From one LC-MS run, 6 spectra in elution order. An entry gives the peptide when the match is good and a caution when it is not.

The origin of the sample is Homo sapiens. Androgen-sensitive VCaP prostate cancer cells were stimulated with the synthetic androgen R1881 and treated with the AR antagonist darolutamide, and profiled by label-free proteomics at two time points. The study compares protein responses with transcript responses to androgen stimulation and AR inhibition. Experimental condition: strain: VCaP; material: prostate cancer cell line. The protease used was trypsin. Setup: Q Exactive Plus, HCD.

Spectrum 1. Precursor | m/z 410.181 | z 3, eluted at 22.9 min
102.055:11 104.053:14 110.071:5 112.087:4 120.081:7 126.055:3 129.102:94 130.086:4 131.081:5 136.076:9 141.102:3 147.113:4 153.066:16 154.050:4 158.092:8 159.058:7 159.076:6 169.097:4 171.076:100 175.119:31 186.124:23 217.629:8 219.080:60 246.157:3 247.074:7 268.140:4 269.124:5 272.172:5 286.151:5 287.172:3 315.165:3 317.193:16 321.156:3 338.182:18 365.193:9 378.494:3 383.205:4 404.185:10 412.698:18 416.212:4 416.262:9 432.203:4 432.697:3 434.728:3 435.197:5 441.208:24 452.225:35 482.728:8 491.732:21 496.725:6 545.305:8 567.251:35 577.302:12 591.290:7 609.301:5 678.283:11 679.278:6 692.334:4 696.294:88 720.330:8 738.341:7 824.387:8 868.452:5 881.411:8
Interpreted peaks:
m/z 102.055: imm(E)
m/z 104.053: imm(M)
m/z 112.087: imm(R-NH3)
m/z 131.081: int TG-CO
m/z 136.076: imm(Y)
m/z 158.092: y1-NH3+
m/z 159.076: int TG
m/z 175.119: y1+
m/z 186.124: int GK
m/z 219.080: a2+
m/z 247.074: b2+
m/z 287.172: int TGK
m/z 315.165: int GKE
m/z 321.156: y2-NH3+
m/z 338.182: y2+
m/z 404.185: y6-NH3++
m/z 412.698: y6++
m/z 416.212: int TGKE
m/z 432.203: y7-H2O++
m/z 432.697: y7-NH3++
m/z 435.197: y3-NH3+
m/z 441.208: y7++
m/z 452.225: y3+
m/z 482.728: y8-H2O++
m/z 491.732: y8++
m/z 567.251: y4+
m/z 678.283: y5-H2O+
m/z 696.294: y5+
m/z 824.387: y6+
m/z 881.411: y7+
Putative peptide: DMTGKEDNYR [very strong]
Formula: C49H77N15O20S
Theoretical neutral mass: 1227.5190 Da
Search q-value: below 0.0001

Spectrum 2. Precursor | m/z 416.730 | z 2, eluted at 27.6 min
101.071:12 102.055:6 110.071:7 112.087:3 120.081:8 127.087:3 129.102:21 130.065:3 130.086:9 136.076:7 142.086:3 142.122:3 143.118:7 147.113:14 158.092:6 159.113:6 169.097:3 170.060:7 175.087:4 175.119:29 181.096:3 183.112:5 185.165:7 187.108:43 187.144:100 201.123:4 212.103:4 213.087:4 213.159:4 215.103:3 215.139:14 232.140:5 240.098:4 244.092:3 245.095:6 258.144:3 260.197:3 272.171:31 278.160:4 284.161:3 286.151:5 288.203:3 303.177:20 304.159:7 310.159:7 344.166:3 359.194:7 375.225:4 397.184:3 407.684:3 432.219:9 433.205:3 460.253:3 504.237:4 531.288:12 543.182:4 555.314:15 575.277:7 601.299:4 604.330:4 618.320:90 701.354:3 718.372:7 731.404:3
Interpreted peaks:
m/z 101.071: imm(Q)
m/z 102.055: imm(E)
m/z 112.087: imm(R-NH3)
m/z 158.092: y1-NH3+
m/z 159.113: int SV-CO
m/z 169.097: int SV-H2O
m/z 175.119: y1+
m/z 183.112: int LS-H2O
m/z 187.108: int SV
m/z 187.144: a2+
m/z 201.123: int LS
m/z 215.139: b2+
m/z 284.161: b3-H2O+
m/z 286.151: y2-NH3+
m/z 303.177: y2+
m/z 432.219: y3+
m/z 531.288: y4+
m/z 601.299: y5-NH3+
m/z 618.320: y5+
m/z 731.404: y6+
Putative peptide: TLSVEQR [very strong]
Formula: C34H61N11O13
Theoretical neutral mass: 831.4450 Da
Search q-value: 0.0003

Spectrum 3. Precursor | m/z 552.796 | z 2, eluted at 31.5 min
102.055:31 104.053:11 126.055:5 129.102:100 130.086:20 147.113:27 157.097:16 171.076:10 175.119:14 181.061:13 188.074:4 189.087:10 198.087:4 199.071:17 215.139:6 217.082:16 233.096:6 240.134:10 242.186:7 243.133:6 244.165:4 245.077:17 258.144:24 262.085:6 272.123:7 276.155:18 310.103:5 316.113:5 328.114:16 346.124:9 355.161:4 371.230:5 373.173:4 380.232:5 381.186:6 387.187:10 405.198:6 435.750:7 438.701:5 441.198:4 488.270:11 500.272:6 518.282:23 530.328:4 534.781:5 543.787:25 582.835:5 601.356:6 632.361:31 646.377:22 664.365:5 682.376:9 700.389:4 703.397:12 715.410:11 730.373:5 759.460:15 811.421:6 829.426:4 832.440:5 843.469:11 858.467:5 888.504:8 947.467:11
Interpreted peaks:
m/z 102.055: a1+
m/z 129.102: y1-H2O+
m/z 130.086: y1-NH3+
m/z 147.113: y1+
m/z 189.087: a2+
m/z 199.071: b2-H2O+
m/z 215.139: int EL-CO
m/z 217.082: b2+
m/z 242.186: int LK
m/z 243.133: int EL
m/z 258.144: y2-H2O+
m/z 276.155: y2+
m/z 328.114: b3-H2O+
m/z 346.124: b3+
m/z 371.230: y6-H2O++
m/z 380.232: y6++
m/z 387.187: y3-H2O+
m/z 405.198: y3+
m/z 435.750: y7-H2O++
m/z 441.198: b4-H2O+
m/z 488.270: y8++
m/z 500.272: y4-H2O+
m/z 518.282: y4+
m/z 543.787: precursor-H2O++
m/z 646.377: y5+
m/z 682.376: b6-H2O+
m/z 700.389: b6+
m/z 759.460: y6+
m/z 811.421: b7-H2O+
m/z 829.426: b7+
m/z 888.504: y7+
Putative peptide: ESELKLEEK [very strong]
Formula: C47H81N11O19
Theoretical neutral mass: 1103.5710 Da
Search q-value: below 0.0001

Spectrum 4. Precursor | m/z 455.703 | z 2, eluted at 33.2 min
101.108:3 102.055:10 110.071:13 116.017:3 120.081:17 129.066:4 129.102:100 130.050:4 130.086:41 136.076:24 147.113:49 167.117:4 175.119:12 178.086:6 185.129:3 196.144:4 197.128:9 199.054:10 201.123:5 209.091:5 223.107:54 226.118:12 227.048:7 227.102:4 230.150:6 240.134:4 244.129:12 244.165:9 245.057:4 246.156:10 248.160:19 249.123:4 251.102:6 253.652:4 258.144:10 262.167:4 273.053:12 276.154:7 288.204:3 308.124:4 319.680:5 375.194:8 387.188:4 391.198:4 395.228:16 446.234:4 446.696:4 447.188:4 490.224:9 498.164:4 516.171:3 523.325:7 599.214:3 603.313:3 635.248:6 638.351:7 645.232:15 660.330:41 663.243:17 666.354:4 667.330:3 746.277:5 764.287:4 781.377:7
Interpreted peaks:
m/z 101.108: imm(K)
m/z 102.055: imm(E)
m/z 129.102: y1-H2O+
m/z 130.086: y1-NH3+
m/z 147.113: y1+
m/z 258.144: y2-H2O+
m/z 276.154: y2+
m/z 446.696: precursor-H2O++
m/z 447.188: precursor-NH3++
m/z 635.248: b5+
m/z 746.277: b6-H2O+
m/z 764.287: b6+
Putative peptide: DSREM(+15.99)EK [weak]

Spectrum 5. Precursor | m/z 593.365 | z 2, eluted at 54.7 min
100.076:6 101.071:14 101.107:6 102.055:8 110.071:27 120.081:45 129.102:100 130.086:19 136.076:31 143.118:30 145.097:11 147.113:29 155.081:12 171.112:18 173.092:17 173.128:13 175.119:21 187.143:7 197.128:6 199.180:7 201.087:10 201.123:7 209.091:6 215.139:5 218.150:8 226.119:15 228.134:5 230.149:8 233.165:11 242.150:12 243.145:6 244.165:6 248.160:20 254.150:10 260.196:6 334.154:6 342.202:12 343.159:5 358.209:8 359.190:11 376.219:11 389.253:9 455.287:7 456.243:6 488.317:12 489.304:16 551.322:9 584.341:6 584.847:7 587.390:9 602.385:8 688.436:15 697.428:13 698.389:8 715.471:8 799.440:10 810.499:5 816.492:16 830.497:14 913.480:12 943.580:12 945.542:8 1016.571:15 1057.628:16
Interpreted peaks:
m/z 101.071: imm(Q)
m/z 101.107: a1+
m/z 129.102: y1-H2O+
m/z 130.086: y1-NH3+
m/z 147.113: y1+
m/z 226.119: b2-NH3+
m/z 230.149: y2-H2O+
m/z 243.145: b2+
m/z 248.160: y2+
m/z 342.202: int LDL
m/z 343.159: int NLD
m/z 358.209: y3-H2O+
m/z 359.190: y3-NH3+
m/z 376.219: y3+
m/z 455.287: int LDLL
m/z 456.243: int NLDL
m/z 489.304: y4+
m/z 584.341: b5+
m/z 584.847: precursor-NH3++
m/z 602.385: y5+
m/z 697.428: b6+
m/z 715.471: y6+
m/z 810.499: b7+
m/z 830.497: y7+
m/z 943.580: y8+
m/z 1057.628: y9+
Putative peptide: KNLDLLLQTK [very strong]
Formula: C53H96N14O16
Theoretical neutral mass: 1184.7129 Da
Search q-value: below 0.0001

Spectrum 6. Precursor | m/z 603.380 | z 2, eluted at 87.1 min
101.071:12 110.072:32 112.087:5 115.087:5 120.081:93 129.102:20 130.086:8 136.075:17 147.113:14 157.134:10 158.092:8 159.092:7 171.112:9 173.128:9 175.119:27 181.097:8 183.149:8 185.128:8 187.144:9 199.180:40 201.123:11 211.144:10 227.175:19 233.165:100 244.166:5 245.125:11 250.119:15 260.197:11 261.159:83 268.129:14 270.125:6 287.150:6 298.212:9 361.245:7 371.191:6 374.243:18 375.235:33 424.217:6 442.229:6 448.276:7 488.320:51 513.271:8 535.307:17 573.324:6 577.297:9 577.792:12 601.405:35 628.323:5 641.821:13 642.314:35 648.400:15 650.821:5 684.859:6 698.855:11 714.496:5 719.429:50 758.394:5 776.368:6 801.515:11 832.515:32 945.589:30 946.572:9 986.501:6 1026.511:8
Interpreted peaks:
m/z 120.081: imm(F)
m/z 129.102: y1-H2O+
m/z 130.086: y1-NH3+
m/z 147.113: y1+
m/z 157.134: int IA-CO
m/z 173.128: int IS-CO
m/z 185.128: int IA
m/z 199.180: int LI-CO
m/z 201.123: int IS
m/z 227.175: int LI
m/z 233.165: a2+
m/z 260.197: y2+
m/z 261.159: b2+
m/z 298.212: int LIA
m/z 361.245: y3+
m/z 374.243: b3+
m/z 448.276: y4+
m/z 535.307: y5+
m/z 648.400: y6+
m/z 719.429: y7+
m/z 832.515: y8+
m/z 945.589: y9+
Putative peptide: LFLIAISSTLK [very strong]
Formula: C58H100N12O15
Theoretical neutral mass: 1204.7431 Da
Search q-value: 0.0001